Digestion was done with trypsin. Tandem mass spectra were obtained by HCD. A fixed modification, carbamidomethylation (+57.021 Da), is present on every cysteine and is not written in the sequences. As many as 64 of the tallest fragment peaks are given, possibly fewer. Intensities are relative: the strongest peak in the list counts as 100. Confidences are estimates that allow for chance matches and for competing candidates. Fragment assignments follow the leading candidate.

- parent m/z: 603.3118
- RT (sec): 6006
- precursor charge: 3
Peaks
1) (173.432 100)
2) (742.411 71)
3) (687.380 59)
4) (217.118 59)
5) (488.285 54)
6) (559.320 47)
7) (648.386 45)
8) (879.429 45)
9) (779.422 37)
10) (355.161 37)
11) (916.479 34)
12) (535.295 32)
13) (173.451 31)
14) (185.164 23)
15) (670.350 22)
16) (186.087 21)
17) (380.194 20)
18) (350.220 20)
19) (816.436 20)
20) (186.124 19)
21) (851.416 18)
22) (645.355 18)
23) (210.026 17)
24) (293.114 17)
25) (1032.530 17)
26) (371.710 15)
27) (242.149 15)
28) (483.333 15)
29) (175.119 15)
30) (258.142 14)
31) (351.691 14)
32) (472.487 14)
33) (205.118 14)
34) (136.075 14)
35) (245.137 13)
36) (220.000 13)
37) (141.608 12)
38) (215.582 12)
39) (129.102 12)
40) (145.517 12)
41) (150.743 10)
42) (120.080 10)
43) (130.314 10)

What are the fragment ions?
175.119 is y1 | 380.194 is b3 | 488.285 is y4 | 559.320 is y5 | 670.350 is y6-NH3 | 687.380 is y6 | 816.436 is y7 | 879.429 is b7

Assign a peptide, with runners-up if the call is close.
LEHLQEELEQAALER (prob. 99%)

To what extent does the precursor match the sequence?
Referenced to the computed m/z of 603.3110, the error is +1.3 ppm.